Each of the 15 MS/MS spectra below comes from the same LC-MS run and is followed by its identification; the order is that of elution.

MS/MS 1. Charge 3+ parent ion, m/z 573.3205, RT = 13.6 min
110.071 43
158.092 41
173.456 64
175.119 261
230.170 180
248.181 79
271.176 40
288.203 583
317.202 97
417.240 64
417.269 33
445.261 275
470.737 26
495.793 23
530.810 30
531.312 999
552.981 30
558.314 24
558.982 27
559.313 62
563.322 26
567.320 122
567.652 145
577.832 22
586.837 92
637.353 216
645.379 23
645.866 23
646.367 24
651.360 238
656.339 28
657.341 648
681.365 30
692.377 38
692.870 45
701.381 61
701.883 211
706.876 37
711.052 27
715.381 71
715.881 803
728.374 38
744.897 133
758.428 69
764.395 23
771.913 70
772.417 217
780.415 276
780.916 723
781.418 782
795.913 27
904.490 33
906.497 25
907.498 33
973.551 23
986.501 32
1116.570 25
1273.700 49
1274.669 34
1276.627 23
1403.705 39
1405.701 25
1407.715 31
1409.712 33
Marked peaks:
y1-NH3: 158.092
y1: 175.119
whole tag: 230.170
y2-NH3: 271.176
y2: 288.203
b1: 317.202
a2: 417.269
b2: 445.261
y6 2+: 495.793
y7 2+: 531.312
p-H2O 3+: 567.320
p-H2O 3+ isotope: 567.652
b7-H2O 2+: 577.832
b7 2+: 586.837
y9 2+: 637.353
int. ASK[+229.1629]E: 645.379
b8 2+: 651.360
b4: 657.341
y10-H2O 2+: 692.377
y10-NH3 2+: 692.870
y10 2+: 701.381
b9-H2O 2+: 706.876
b9 2+: 715.881
b5: 728.374
b10 2+: 772.417
y6-NH3: 973.551
y9: 1273.700
Plausible peptides:
- [+229.1629]-SQPDASK[+229.1629]EELR 99%
Error: -0.9 ppm
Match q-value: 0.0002
Order not fixed by the main ion series: P3-D4, S6-K7

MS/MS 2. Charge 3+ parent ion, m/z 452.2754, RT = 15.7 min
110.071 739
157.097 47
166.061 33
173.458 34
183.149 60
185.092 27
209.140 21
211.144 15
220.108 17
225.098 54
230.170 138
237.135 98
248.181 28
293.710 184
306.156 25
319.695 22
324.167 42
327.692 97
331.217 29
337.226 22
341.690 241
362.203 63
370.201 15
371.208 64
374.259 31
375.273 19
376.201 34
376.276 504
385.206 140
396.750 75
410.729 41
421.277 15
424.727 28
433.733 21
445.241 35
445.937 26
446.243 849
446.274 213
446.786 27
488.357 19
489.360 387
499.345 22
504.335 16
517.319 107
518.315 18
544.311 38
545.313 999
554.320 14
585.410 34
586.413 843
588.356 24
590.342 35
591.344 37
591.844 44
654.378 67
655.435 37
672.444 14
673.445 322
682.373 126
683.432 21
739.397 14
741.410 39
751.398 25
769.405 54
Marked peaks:
immonium H: 110.071
int. SP-CO: 157.097
int. PL-CO: 183.149
int. SP: 185.092
int. VH-CO: 209.140
int. PL: 211.144
int. HS: 225.098
whole tag: 230.170
int. VH: 237.135
y3 2+: 293.710
int. VHS-H2O: 306.156
int. VHS: 324.167
b1: 331.217
y4 2+: 337.226
b4 2+: 341.690
b5-H2O 2+: 376.201
y1: 376.276
b5 2+: 385.206
y5-H2O 2+: 396.750
b6-H2O 2+: 424.727
b6 2+: 433.733
b2: 446.243
p-H2O 3+: 446.274
y2: 489.360
a3: 517.319
b3: 545.313
y3: 586.413
a4: 654.378
y4-H2O: 655.435
y4: 673.445
b4: 682.373
a5: 741.410
b5-H2O: 751.398
b5: 769.405
Plausible peptides:
- [+229.1629]-TDVHSPLK[+229.1629] 99%
Error: +1.6 ppm
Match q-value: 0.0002
Order not fixed by the main ion series: none

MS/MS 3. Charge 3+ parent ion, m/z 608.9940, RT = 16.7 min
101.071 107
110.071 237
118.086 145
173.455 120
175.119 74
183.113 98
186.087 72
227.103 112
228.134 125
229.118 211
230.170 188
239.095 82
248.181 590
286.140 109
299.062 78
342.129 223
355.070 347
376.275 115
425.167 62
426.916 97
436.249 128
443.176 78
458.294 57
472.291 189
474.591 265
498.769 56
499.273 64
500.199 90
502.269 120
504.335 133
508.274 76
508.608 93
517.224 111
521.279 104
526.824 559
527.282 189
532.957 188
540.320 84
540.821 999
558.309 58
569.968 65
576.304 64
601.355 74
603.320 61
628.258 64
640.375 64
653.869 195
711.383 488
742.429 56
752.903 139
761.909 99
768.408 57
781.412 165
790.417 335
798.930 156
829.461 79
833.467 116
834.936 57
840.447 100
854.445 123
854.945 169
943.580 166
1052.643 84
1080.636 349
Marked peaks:
immonium Q: 101.071
immonium H: 110.071
whole tag: 230.170
y1: 376.275
y6 2+: 498.769
y6 2+ isotope: 499.273
y2: 504.335
b3: 558.309
p-NH3 3+: 603.320
b5: 742.429
b6: 829.461
Plausible peptides:
- [+229.1629]-NVDLASPEEHQK[+229.1629] 90%
Error: -9.9 ppm
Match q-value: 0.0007
Order not fixed by the main ion series: N1-D3, L4-A5, P7-H10

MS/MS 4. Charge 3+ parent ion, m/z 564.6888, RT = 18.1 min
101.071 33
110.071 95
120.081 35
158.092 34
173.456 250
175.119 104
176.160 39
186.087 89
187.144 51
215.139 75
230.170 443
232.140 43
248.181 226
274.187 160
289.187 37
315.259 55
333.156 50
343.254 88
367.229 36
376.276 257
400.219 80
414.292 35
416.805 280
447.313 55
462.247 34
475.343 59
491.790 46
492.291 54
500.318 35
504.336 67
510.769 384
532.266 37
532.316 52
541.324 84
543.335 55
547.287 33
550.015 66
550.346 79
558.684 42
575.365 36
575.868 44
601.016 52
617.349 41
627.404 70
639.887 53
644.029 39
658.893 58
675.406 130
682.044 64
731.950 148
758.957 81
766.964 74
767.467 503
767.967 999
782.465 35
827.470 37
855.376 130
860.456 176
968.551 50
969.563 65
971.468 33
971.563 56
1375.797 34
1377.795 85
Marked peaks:
whole tag: 230.170
a1: 315.259
b1: 343.254
y1: 376.276
b2: 414.292
y3 2+: 416.805
y2: 475.343
b3: 543.335
p-H2O 3+: 558.684
y6 2+: 575.365
y6 2+ isotope: 575.868
y7 2+: 639.887
b8 2+: 658.893
y8 2+: 675.406
b6: 860.456
Plausible peptides:
- [+229.1629]-LAETTDK[+229.1629]VK[+229.1629] 99%
Error: +0.5 ppm
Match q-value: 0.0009
Order not fixed by the main ion series: T4-D6

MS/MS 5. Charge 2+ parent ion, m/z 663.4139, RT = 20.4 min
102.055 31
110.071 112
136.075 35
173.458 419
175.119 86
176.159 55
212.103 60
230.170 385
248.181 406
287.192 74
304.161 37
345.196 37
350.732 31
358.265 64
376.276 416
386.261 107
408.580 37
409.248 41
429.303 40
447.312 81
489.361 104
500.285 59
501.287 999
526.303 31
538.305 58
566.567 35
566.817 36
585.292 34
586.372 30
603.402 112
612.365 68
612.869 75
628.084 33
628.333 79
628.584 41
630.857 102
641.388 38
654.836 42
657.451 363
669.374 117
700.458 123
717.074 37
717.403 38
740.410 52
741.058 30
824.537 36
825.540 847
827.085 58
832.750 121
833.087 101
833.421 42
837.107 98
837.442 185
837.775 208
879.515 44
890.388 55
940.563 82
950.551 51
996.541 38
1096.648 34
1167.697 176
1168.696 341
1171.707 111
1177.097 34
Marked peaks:
whole tag: 230.170
b1: 287.192
a2: 358.265
y1: 376.276
b2: 386.261
y2-H2O: 429.303
y2: 447.312
b3: 501.287
y4: 657.451
b5: 669.374
y6: 825.540
b7: 879.515
y7: 940.563
b8: 950.551
Plausible peptides:
- [+229.1629]-GVDPAPLAK[+229.1629] 99%
Error: +0.9 ppm
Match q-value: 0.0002
Order not fixed by the main ion series: P4-A5, P6-L7

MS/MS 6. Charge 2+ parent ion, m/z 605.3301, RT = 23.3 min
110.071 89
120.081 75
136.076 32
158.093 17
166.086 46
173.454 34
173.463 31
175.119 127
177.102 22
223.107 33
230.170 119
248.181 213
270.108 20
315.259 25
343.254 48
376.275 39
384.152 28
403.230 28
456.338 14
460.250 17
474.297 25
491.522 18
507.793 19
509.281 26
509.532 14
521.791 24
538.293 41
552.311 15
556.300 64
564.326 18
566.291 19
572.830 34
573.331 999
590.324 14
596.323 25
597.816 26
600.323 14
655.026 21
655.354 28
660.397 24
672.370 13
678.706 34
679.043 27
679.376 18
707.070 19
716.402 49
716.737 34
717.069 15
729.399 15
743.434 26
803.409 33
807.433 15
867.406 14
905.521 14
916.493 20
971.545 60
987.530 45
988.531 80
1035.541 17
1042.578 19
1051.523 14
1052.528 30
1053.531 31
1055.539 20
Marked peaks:
y1-NH3: 158.093
y1: 175.119
whole tag: 230.170
a1: 315.259
b1: 343.254
y3: 403.230
b2: 474.297
p-CH4SO 2+: 573.331
p-H2O 2+: 596.323
b4: 660.397
y6-CH4SO: 672.370
b5-CH4SO: 743.434
y7-CH4SO: 803.409
b5: 807.433
y7: 867.406
b7-CH4SO: 971.545
b7: 1035.541
Plausible peptides:
- [+229.1629]-LMVSM[+15.9949]LDR 90%
Error: -0.3 ppm
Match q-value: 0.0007
Order not fixed by the main ion series: V3-S4, L6-D7

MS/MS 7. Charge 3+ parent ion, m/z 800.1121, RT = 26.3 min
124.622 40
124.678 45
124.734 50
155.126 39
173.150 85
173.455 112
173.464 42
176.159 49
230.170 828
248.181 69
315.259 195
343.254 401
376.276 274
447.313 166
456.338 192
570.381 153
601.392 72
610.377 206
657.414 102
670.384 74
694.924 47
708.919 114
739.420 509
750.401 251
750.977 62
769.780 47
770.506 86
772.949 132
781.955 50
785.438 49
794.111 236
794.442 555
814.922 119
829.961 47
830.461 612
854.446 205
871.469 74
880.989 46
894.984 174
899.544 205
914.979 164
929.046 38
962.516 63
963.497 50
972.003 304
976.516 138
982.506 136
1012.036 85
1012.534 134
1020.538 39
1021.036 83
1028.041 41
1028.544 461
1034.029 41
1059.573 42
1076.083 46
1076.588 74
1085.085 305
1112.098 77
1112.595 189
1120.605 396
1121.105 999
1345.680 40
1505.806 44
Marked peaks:
whole tag: 230.170
a1: 315.259
b1: 343.254
y1: 376.276
y2: 447.313
b2: 456.338
b3: 570.381
y3: 610.377
b4: 657.414
y7 2+: 670.384
b8 2+: 708.919
y4: 739.420
y8 2+: 750.401
b9 2+: 772.949
p-H2O 3+: 794.111
p-NH3 3+: 794.442
y9 2+: 814.922
b10 2+: 830.461
y5: 854.446
y10 2+: 871.469
b11 2+: 894.984
b6: 899.544
y11 2+: 914.979
y12-NH3 2+: 963.497
y12 2+: 972.003
b12 2+: 976.516
y6: 982.506
b13 2+: 1012.036
b13 2+ isotope: 1012.534
y13 2+: 1028.544
b7: 1059.573
Plausible peptides:
- [+229.1629]-LLNSLEC[+57.0215]K[+229.1629]QDEYAK[+229.1629] 99%
Error: -1.6 ppm
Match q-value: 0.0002
Order not fixed by the main ion series: none

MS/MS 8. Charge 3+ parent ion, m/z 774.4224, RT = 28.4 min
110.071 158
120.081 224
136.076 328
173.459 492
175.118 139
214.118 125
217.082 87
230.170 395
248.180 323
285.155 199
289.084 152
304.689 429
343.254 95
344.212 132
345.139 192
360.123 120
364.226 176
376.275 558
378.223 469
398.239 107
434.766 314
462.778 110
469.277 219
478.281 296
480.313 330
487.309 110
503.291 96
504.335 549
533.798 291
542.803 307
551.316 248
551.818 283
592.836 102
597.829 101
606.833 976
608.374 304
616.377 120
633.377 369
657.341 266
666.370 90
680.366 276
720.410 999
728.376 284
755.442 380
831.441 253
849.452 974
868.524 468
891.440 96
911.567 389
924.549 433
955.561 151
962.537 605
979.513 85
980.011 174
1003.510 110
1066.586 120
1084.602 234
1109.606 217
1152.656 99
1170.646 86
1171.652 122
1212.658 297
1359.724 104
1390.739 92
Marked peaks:
immonium H: 110.071
immonium F: 120.081
int. SE: 217.082
whole tag: 230.170
b3 2+: 304.689
b1: 343.254
int. SEQ: 345.139
y1: 376.275
b4 2+: 378.223
b5 2+: 434.766
b6-H2O 2+: 469.277
b6 2+: 478.281
b2: 480.313
y2-NH3: 487.309
y2: 504.335
b7-H2O 2+: 533.798
b7 2+: 542.803
b8-H2O 2+: 597.829
b8 2+: 606.833
b3: 608.374
y3: 633.377
b9 2+: 680.366
y4: 720.410
b4: 755.442
y5-H2O: 831.441
y5: 849.452
b5: 868.524
b6: 955.561
y6: 962.537
b7-H2O: 1066.586
b7: 1084.602
y7: 1109.606
b8: 1212.658
b9: 1359.724
Plausible peptides:
- [+229.1629]-IHQFLSEQFLESEQK[+229.1629] 99%
Error: -0.7 ppm
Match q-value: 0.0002
Order not fixed by the main ion series: none

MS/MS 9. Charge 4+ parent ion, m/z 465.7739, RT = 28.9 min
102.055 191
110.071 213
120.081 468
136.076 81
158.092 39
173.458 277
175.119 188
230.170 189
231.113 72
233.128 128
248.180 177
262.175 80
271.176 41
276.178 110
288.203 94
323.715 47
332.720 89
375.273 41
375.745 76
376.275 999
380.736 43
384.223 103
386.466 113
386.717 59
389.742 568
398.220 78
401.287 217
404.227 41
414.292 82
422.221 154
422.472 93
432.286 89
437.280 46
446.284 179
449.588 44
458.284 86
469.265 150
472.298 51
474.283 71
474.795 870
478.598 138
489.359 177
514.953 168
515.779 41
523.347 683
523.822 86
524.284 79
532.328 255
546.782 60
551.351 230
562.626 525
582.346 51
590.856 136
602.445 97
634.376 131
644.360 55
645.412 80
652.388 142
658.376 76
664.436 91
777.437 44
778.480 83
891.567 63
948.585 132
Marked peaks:
immonium E: 102.055
immonium H: 110.071
immonium F: 120.081
immonium Y: 136.076
whole tag: 230.170
y2 2+: 262.175
b3 2+: 276.178
b4-H2O 2+: 323.715
b4 2+: 332.720
y1: 376.275
b5-H2O 2+: 380.736
b5 2+: 389.742
b2: 414.292
b6-H2O 2+: 437.280
b6 2+: 446.284
b7 2+: 474.795
y2: 523.347
b3: 551.351
y3-H2O: 634.376
y3: 652.388
b4: 664.436
b5: 778.480
b6: 891.567
b7: 948.585
Plausible peptides:
- [+229.1629]-LAHLNLGPYEFK[+229.1629] 99%
Error: -2.5 ppm
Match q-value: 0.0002
Order not fixed by the main ion series: L1-A2, P8-Y9

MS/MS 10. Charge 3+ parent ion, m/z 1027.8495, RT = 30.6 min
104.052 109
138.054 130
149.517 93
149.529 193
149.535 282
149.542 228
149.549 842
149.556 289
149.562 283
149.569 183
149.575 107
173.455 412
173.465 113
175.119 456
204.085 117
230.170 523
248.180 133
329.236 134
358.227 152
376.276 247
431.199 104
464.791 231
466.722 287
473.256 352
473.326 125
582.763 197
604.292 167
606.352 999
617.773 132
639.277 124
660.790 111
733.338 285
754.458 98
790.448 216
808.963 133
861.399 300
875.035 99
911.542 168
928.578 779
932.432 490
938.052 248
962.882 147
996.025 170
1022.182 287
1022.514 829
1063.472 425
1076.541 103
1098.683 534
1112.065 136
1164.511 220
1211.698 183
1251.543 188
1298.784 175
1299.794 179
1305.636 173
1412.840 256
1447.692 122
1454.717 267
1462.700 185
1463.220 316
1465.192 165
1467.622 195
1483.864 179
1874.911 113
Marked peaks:
immonium M: 104.052
y1: 175.119
whole tag: 230.170
b1: 358.227
y6 2+: 464.791
b2: 473.256
b3: 604.292
b4: 733.338
int. PALK[+229.1629]D: 754.458
b5: 861.399
y6-NH3: 911.542
y6: 928.578
b6: 932.432
p-NH3 3+: 1022.182
p-NH3 3+ isotope: 1022.514
b7: 1063.472
y8: 1098.683
b8: 1164.511
b9: 1251.543
y10: 1298.784
y10 isotope: 1299.794
y11: 1412.840
b11: 1467.622
y12: 1483.864
Plausible peptides:
- [+229.1629]-QDMEQAMTSSEMANSLGLPALK[+229.1629]DR 99%
Error: -2.6 ppm
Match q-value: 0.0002
Order not fixed by the main ion series: S10-E11, S15-L16, G17-L18, P19-D23

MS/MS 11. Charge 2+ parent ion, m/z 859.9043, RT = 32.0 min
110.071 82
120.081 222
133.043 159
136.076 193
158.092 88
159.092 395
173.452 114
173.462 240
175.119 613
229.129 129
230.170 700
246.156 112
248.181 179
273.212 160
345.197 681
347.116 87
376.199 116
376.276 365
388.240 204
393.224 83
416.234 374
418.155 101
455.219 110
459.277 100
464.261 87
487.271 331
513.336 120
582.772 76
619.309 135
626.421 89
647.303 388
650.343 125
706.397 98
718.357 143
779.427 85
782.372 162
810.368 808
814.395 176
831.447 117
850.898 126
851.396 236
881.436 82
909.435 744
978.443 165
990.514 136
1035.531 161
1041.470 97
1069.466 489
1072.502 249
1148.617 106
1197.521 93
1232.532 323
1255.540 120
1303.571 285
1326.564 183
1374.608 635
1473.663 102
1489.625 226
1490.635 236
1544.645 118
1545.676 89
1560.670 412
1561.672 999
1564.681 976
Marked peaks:
immonium F: 120.081
immonium C(cam): 133.043
immonium Y: 136.076
y1-NH3: 158.092
immonium W: 159.092
y1: 175.119
y2-NH3: 229.129
whole tag: 230.170
y2: 246.156
b1: 345.197
int. C[+57.0215]W: 347.116
y3-NH3: 376.199
a2: 388.240
y3: 393.224
b2: 416.234
int. C[+57.0215]WA: 418.155
y7 2+: 455.219
a3: 459.277
y4: 464.261
b3: 487.271
a4: 619.309
b4: 647.303
y5: 650.343
a5: 782.372
b5: 810.368
p-H2O 2+: 850.898
p-NH3 2+: 851.396
a6: 881.436
b6: 909.435
a7: 1041.470
b7: 1069.466
y8: 1072.502
y9: 1232.532
b8: 1255.540
y10: 1303.571
y11: 1374.608
Plausible peptides:
- [+229.1629]-DAAC[+57.0215]YVC[+57.0215]WAFAR 99%
Error: +1.9 ppm
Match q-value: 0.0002
Order not fixed by the main ion series: none

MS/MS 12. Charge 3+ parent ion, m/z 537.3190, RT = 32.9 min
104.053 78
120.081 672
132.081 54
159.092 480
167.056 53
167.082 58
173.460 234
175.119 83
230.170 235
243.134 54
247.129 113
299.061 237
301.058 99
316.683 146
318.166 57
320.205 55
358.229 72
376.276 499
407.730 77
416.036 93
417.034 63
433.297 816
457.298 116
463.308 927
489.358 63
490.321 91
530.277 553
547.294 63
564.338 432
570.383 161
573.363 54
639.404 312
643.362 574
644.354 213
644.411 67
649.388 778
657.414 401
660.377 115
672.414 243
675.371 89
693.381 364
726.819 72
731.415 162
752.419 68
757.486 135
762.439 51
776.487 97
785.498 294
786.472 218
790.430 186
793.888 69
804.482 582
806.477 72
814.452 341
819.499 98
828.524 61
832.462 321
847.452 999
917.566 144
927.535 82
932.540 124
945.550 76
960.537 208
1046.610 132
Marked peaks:
immonium M: 104.053
immonium F: 120.081
whole tag: 230.170
b1: 358.229
y1: 376.276
y2: 433.297
b2: 457.298
y3: 564.338
b3: 570.383
b4-H2O: 639.404
b4: 657.414
y4-H2O: 675.371
y4: 693.381
a5: 776.487
b5-H2O: 786.472
b5: 804.482
b6: 917.566
b7: 1046.610
Plausible peptides:
- [+229.1629]-QVLSFIEMGK[+229.1629] 99%
Error: +2.3 ppm
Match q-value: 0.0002
Order not fixed by the main ion series: none

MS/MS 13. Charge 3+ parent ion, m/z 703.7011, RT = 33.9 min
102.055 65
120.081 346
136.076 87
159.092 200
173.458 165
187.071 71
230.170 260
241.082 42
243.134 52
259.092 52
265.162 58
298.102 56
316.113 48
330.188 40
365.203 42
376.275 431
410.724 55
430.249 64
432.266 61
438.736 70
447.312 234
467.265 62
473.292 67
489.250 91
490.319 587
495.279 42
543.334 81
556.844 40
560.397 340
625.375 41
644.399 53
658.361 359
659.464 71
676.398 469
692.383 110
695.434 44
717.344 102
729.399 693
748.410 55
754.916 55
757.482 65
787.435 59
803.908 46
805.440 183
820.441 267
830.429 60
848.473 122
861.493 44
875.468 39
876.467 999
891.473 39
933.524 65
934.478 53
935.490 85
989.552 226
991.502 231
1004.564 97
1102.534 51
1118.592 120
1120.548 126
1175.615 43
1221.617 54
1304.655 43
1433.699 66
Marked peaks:
immonium E: 102.055
immonium F: 120.081
immonium W: 159.092
int. DA: 187.071
whole tag: 230.170
int. EE-H2O: 241.082
int. IE: 243.134
int. EE: 259.092
int. EGE-H2O: 298.102
int. EGE: 316.113
y3-NH3 2+: 330.188
y1: 376.275
b2: 430.249
y2-NH3: 473.292
y2: 490.319
b3: 543.334
b4: 658.361
y3: 676.398
b5: 729.399
y4-H2O: 787.435
y4: 805.440
a6: 848.473
b6: 876.467
y5: 934.478
b7: 989.552
y6: 991.502
y7-H2O: 1102.534
b8: 1118.592
y7: 1120.548
b9: 1175.615
b10: 1304.655
b11: 1433.699
Plausible peptides:
- [+229.1629]-EAIDAFIEGEEWNK[+229.1629] 99%
Error: -0.8 ppm
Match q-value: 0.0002
Order not fixed by the main ion series: E1-A2

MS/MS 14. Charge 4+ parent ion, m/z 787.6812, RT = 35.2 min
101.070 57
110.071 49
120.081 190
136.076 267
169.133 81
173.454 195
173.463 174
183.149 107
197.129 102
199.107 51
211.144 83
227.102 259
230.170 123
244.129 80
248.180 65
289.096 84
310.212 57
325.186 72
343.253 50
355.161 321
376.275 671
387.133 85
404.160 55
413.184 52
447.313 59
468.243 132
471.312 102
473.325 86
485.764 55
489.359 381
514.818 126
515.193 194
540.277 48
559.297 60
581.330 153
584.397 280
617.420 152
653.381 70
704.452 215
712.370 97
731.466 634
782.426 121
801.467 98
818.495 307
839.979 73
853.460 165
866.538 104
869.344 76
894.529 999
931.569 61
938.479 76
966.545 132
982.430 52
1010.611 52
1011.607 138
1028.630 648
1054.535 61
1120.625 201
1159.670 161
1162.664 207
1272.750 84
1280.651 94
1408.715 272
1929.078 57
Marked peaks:
immonium Q: 101.070
immonium F: 120.081
immonium Y: 136.076
int. PI-CO: 183.149
int. PE-CO: 199.107
int. PI: 211.144
int. PE: 227.102
whole tag: 230.170
int. C[+57.0215]Q: 289.096
int. PIN: 325.186
b1: 343.253
int. QPE: 355.161
y1: 376.275
int. PEC[+57.0215]: 387.133
int. PEQI: 468.243
b2: 471.312
y2: 489.359
y7 2+: 514.818
int. PEC[+57.0215]Q: 515.193
int. PINSQ: 540.277
int. PEQIL: 581.330
b3: 584.397
y3: 617.420
y4: 704.452
int. PEQILM: 712.370
b4: 731.466
y5-NH3: 801.467
y5: 818.495
a5: 866.538
b5: 894.529
y6: 931.569
y7-H2O: 1010.611
y7-NH3: 1011.607
y7: 1028.630
b7: 1120.625
y8: 1159.670
y9: 1272.750
b8: 1280.651
b9: 1408.715
Plausible peptides:
- [+229.1629]-LQLFYPEC[+57.0215]QPEQILMPINSQLK[+229.1629] 99%
Error: +1.4 ppm
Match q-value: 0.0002
Order not fixed by the main ion series: P6-E7, P10-I13

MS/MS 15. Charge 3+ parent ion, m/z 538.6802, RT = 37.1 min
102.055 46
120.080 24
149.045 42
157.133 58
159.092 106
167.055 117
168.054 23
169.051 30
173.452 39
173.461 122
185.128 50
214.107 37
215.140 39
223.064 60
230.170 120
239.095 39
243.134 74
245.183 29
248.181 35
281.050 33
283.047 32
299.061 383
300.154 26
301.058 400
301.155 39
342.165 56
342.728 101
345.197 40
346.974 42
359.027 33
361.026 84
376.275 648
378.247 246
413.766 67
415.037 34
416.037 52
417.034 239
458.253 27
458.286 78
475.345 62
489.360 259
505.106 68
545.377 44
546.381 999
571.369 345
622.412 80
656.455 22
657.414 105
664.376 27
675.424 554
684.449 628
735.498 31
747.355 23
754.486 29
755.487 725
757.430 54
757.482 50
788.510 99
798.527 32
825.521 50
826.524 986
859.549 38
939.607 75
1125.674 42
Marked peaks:
immonium E: 102.055
int. LA-CO: 157.133
int. LA: 185.128
int. LE-CO: 215.140
whole tag: 230.170
int. LE: 243.134
y2 2+: 245.183
int. LEG: 300.154
b1: 345.197
y1: 376.275
b2: 458.286
y2: 489.360
y3: 546.381
b3: 571.369
a4: 656.455
y4-H2O: 657.414
y4: 675.424
b4: 684.449
b5: 755.487
y5: 788.510
a6: 798.527
b6: 826.524
y6: 859.549
b7: 939.607
b9: 1125.674
Plausible peptides:
- [+229.1629]-DLLLAALEGLK[+229.1629] 99%
Error: +1.1 ppm
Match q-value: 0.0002
Order not fixed by the main ion series: none

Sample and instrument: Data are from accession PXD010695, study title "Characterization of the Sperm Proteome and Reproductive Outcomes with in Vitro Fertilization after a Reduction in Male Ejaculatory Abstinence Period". Origin (species): Homo sapiens. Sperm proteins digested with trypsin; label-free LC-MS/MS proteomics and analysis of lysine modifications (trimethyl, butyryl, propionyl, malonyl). Conditions of this sample: material: sperm from semen; clinical group: normal. Proteolytic enzyme: trypsin. Spectra were acquired by HCD fragmentation; the instrument was Orbitrap Fusion.